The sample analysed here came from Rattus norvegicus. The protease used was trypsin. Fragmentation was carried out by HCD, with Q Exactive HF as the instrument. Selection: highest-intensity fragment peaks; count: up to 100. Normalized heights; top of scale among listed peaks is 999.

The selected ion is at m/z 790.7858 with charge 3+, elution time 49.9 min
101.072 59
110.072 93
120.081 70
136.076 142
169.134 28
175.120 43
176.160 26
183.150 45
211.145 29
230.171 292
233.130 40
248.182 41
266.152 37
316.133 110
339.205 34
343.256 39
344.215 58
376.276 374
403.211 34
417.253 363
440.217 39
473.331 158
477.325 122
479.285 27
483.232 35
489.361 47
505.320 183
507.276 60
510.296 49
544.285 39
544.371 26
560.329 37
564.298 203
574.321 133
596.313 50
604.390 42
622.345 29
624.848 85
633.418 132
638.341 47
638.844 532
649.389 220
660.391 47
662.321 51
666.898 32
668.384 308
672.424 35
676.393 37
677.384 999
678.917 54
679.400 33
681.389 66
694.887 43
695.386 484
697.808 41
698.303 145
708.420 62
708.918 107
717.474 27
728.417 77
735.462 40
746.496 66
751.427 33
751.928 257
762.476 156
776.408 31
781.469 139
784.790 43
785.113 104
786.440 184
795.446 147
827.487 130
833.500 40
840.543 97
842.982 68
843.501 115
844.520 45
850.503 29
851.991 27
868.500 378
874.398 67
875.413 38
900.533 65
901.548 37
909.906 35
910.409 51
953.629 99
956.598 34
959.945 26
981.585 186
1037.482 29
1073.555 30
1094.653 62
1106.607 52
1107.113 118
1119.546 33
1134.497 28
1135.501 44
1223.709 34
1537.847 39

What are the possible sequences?
[+229.1629]-MK[+229.1629]DWQEIISLYEK[+229.1629]
Assignment confidence: 99%
Close rivals: none

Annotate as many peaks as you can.
376.28 -> y1; 505.32 -> y2; 668.38 -> y3; 781.47 -> y4; 868.50 -> y5; 981.59 -> y6; 1094.65 -> y7; 1223.71 -> y8; 676.39 -> y9^2; 1537.85 -> y10; 833.50 -> b3; 417.25 -> b3^2; 510.30 -> b4^2; 574.32 -> b5^2; 638.84 -> b6^2; 695.39 -> b7^2; 751.93 -> b8^2; 795.45 -> b9^2; 851.99 -> b10^2; 786.44 -> b9-H2O^2; 842.98 -> b10-H2O^2; 784.79 -> precursor-H2O^3; 785.11 -> precursor-NH3^3; 101.07 -> immonium Q; 136.08 -> immonium Y; 230.17 -> intact tag

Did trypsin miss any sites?
Yes; the enzyme missed 1, after K2.

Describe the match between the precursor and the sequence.
Calculated m/z: 790.7831; error: +3.5 ppm.

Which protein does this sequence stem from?
CDK5 regulatory subunit-associated protein 3 (Cdk5rap3, Q9JLH7), residues 94 to 106.